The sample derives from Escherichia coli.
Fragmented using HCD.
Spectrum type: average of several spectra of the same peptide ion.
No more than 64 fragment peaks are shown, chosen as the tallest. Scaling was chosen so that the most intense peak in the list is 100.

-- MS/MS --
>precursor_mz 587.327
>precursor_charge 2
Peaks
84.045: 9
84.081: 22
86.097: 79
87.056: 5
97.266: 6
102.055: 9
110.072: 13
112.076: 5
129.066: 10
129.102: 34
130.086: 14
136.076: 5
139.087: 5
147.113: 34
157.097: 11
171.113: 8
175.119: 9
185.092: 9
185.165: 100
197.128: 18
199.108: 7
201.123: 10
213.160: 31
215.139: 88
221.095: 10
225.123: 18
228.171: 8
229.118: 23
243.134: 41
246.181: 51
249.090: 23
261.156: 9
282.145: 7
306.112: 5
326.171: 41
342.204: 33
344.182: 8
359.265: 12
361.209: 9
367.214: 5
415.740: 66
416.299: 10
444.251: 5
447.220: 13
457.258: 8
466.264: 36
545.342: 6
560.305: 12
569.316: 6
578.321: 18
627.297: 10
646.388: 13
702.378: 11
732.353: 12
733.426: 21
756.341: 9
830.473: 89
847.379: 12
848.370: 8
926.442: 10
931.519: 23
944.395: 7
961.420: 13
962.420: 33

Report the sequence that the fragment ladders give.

At charge 2+, a precursor m/z of 587.327 gives a neutral mass of 1172.639 Da.

y ladder, read from the C-terminal end, beginning with water plus a proton (19.018):
y1 147.113: +128.095 = K
y3 416.299: +269.186 = a gap that fits L/I + R (order open)
y4 545.342: +129.043 = E
y5 646.388: +101.046 = T
y6 733.426: +87.038 = S
y7 830.473: +97.047 = P
y8 931.519: +101.046 = T
From the final y ion to the whole peptide (MH+): 242.13 = a gap that fits E + L/I, or K + N (order open)

b series from the N-terminal end, starting value H+ (1.007):
b2 243.134: +242.127 = a gap that fits E + L/I, or K + N (order open)
b3 344.182: +101.048 = T

That gives <242.127>TPSTE<269.186>K; these steps do not settle the rest.

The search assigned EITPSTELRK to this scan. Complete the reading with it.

242.127: EI, 242.127 by calculation
269.186: LR, 269.185 by calculation
The whole peptide comes to 1172.640 Da, against 1172.639 measured.

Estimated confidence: 99%
Interpreted peaks: 147.113 [y1]; 416.299 [y3]; 545.342 [y4]; 646.388 [y5]; 733.426 [y6]; 367.214 [y6(2+)]; 830.473 [y7]; 415.740 [y7(2+)]; 931.519 [y8]; 466.264 [y8(2+)]; 243.134 [b2]; 344.182 [b3]; 129.102 [y1-18]; 130.086 [y1-17]; 457.258 [y8-18(2+)]; 225.123 [b2-18]; 326.171 [b3-18]; 102.055 [a1]; 215.139 [a2]; 578.321 [precursor-18(2+)]; 157.097 [int PS-28]; 171.113 [int TP-28]; 185.092 [int PS]; 199.108 [int TP]; 84.045 [imm(E-18)]; 84.081 [imm(K-17)]; 86.097 [imm(L/I)]